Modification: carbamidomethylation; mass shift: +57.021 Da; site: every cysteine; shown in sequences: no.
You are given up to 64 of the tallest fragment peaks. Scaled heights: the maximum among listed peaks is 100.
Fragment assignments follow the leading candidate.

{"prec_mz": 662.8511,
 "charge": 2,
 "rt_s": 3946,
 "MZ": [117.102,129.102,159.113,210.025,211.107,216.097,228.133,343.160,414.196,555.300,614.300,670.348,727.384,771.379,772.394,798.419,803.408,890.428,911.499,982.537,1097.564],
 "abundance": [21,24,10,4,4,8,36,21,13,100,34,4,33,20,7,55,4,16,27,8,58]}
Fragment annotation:
b2-NH3	211.107
int. SQ	216.097
b2	228.133
b3	343.160
b4	414.196
y5	614.300
y6	727.384
y7	798.419
y8	911.499
y9	982.537
y10	1097.564
Candidates:
- VQDALALSQHSR | very high, 99%
Molecular formula: C55H93N19O19
Calculated monoisotopic mass: 1323.6895 Da
Error: -1.4 ppm
Observed mass: 1323.688 Da

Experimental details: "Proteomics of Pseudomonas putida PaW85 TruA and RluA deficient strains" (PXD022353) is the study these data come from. Species sampled: Pseudomonas putida KT2440. Sample details: strain: PaW85 (KT2440 isogenic); material: whole cells; genotype: wild type; medium: M9 glucose + casamino acids; time: mid-log phase. Digestion of the proteins employed trypsin. Data acquired on LTQ Orbitrap XL.